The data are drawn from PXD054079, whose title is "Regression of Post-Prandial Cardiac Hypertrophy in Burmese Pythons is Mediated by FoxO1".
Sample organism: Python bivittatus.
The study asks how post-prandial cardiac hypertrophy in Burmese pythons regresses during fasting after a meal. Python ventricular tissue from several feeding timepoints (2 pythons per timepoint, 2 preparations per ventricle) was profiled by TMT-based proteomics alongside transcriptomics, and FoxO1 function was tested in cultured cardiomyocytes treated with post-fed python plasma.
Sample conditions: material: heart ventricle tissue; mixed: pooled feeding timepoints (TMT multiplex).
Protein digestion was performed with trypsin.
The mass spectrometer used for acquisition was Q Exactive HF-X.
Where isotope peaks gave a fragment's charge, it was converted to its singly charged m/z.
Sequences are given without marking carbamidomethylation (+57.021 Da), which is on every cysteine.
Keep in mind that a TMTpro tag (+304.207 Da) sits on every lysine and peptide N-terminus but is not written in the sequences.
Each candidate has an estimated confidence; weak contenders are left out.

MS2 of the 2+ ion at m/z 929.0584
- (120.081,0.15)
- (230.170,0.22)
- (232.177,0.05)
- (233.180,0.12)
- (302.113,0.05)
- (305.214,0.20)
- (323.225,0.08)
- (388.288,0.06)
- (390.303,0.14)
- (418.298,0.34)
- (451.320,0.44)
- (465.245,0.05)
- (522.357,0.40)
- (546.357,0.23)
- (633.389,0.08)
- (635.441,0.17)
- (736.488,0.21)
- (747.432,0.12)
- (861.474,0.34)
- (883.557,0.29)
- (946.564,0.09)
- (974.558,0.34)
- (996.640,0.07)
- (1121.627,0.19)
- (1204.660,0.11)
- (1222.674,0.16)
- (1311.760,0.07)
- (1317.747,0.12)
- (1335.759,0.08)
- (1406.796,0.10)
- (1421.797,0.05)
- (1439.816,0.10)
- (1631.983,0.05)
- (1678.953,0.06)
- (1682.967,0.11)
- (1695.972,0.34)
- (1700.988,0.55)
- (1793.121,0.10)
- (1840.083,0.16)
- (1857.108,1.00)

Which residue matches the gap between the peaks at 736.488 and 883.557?
The difference is 147.069, which corresponds to phenylalanine (F), residue mass 147.068.

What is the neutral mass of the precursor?
1856.102 Da [(m/z − 1.00728) × 2].

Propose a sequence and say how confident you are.
- LQSNNIFTIAK, 99%

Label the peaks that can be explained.
120.081 -> imm. F, 305.214 -> cleaved tag, 390.303 -> a(1), 418.298 -> b(1), 451.320 -> y(1), 522.357 -> y(2), 546.357 -> b(2), 633.389 -> b(3), 635.441 -> y(3), 736.488 -> y(4), 747.432 -> b(4), 861.474 -> b(5), 883.557 -> y(5), 946.564 -> a(6), 974.558 -> b(6), 996.640 -> y(6), 1121.627 -> b(7), 1204.660 -> b(8)-H2O, 1222.674 -> b(8), 1311.760 -> y(9), 1317.747 -> b(9)-H2O, 1335.759 -> b(9), 1406.796 -> b(10), 1421.797 -> y(10)-H2O, 1439.816 -> y(10), 1857.108 -> p

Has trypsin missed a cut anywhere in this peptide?
No.

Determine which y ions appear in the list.
y1, y2, y3, y4, y5, y6, y9 and y10.

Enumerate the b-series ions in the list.
b1, b2, b3, b4, b5, b6, b7, b8, b9 and b10.